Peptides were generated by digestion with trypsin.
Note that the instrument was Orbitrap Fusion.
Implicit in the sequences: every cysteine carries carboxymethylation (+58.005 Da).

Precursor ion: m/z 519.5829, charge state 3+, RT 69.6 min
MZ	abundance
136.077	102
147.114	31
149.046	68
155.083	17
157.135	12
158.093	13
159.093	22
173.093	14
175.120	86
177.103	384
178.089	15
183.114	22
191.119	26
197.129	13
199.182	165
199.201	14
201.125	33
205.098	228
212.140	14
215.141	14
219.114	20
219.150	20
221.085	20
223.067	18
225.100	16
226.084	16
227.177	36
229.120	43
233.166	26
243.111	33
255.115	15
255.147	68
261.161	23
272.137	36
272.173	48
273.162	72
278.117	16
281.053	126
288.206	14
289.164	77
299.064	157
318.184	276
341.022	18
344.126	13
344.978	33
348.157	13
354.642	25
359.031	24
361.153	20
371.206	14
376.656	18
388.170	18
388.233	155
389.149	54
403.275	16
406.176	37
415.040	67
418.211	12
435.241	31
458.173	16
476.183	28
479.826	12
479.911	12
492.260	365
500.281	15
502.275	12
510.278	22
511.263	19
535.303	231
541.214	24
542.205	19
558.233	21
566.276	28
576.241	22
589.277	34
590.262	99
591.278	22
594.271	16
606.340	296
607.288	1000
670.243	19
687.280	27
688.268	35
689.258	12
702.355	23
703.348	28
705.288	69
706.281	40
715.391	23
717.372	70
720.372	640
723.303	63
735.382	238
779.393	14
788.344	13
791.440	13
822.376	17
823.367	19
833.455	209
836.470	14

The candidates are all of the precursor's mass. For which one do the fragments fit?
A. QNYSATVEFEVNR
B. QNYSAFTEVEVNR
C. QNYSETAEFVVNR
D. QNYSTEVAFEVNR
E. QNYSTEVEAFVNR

E, which is QNYSTEVEAFVNR.

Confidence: confident, 99%
Fragment ions: [(136.08, "Imm-Y"), (158.09, "y1-NH3"), (175.12, "y1"), (225.10, "b2-H2O"), (226.08, "b2-NH3"), (243.11, "b2"), (272.14, "y2-NH3"), (289.16, "y2"), (318.18, "internal AFV"), (348.16, "internal EAF"), (371.21, "y3-NH3"), (388.23, "y3"), (389.15, "b3-NH3"), (406.18, "b3"), (476.18, "b4-NH3"), (535.30, "y4"), (576.24, "b5-H2O"), (606.34, "y5"), (705.29, "b6-H2O"), (717.37, "y6-H2O"), (723.30, "b6"), (735.38, "y6"), (822.38, "b7")]